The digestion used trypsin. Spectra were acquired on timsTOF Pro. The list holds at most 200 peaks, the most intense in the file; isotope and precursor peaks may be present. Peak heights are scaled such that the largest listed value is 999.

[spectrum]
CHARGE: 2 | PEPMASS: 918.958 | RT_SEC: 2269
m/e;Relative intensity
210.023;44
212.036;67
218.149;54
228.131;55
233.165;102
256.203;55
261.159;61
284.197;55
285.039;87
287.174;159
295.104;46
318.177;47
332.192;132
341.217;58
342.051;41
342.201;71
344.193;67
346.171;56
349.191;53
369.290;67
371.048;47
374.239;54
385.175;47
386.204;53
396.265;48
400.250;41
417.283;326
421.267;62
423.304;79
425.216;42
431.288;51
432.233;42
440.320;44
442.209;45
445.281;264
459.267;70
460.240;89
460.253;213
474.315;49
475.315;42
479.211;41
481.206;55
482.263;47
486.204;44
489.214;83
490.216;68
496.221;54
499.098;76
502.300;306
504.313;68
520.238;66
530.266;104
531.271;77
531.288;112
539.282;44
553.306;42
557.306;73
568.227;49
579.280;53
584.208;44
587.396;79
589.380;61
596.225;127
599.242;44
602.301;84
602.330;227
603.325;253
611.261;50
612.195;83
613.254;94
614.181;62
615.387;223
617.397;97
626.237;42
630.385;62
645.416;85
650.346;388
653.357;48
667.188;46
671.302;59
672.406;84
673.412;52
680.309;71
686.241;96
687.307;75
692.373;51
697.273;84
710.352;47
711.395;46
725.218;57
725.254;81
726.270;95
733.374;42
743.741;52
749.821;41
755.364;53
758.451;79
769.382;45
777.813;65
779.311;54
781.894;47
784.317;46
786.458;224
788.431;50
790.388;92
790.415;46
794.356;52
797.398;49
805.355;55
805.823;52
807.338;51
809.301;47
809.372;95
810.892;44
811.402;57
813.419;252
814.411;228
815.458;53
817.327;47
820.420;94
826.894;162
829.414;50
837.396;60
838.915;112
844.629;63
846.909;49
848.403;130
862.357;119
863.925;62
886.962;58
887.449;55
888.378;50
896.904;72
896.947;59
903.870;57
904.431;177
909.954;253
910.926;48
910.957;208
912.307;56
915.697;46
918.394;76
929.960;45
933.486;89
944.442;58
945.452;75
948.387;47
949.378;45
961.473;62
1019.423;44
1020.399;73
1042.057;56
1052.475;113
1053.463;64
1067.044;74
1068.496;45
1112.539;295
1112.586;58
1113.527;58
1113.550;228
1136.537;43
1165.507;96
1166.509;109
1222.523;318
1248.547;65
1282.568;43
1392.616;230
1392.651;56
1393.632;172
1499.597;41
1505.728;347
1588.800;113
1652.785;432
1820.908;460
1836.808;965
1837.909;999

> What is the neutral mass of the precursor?
It comes to 1835.901 Da, via (m/z − 1.00728) × 2.

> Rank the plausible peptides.
IAFIGLGNM[Oxidation]GGGMAANQAK, probability 99%

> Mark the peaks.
[(1652.785, "y17+"), (1505.728, "y16+"), (417.283, "a4+"), (1222.523, "y13+"), (502.300, "b5+"), (445.281, "b4+"), (909.954, "parent-H2O++"), (602.330, "y6+"), (786.458, "b8+"), (615.387, "b6+"), (460.253, "y4+"), (904.431, "y10+"), (826.894, "y17++"), (332.192, "b3+"), (1588.800, "y17-CH4SO+"), (531.288, "y5+"), (1166.509, "y12+ M+1"), (1165.507, "y12+"), (790.388, "y8+"), (933.486, "b9+"), (672.406, "b7+"), (587.396, "a6+"), (341.217, "int. IGLG"), (886.962, "parent-CH4SO++"), (1392.651, "y15+"), (284.197, "int. IGL"), (218.149, "y2+"), (673.412, "b7+ M+1"), (733.374, "y7+")]

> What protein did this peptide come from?
3-hydroxyisobutyrate dehydrogenase (CCNA_01416, A0A0H3C9B4), residues 4 to 22.

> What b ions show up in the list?
b3, b4, b5, b6, b7, b8 and b9.